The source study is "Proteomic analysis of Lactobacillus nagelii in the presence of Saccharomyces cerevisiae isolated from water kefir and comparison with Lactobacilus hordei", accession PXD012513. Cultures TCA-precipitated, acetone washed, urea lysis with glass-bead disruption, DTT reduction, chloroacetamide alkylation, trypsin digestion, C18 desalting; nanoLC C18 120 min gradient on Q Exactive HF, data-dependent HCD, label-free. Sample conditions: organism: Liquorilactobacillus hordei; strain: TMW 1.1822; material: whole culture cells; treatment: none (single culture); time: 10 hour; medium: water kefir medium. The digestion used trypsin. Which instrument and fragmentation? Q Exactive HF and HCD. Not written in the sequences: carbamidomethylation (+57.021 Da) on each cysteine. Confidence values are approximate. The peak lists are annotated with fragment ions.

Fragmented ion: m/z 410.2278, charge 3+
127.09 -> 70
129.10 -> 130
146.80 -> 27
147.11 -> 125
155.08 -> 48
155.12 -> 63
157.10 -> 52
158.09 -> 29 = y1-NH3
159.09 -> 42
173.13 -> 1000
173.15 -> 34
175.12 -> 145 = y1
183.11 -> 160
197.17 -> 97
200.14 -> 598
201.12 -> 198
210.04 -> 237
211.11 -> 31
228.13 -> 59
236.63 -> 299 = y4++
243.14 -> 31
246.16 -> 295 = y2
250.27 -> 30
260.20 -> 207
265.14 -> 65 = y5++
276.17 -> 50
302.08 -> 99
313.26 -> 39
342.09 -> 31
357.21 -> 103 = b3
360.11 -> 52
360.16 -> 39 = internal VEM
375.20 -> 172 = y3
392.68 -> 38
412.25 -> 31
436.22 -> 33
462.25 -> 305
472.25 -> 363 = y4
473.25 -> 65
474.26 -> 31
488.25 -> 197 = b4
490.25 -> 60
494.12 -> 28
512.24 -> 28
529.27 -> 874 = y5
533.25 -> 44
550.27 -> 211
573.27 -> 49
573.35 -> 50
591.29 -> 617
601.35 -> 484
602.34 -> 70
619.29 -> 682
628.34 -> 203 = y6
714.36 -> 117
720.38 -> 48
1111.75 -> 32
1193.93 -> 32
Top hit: KVEMIVGPEAR
Est. probability: 0.99
Modified residues: none
Molecular formula: C53H93N15O16S
Mass error: -2.4 ppm
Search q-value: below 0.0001
Protein: Adenine phosphoribosyltransferase (apt, A0A3Q8CCK5)
Position in protein: 50-60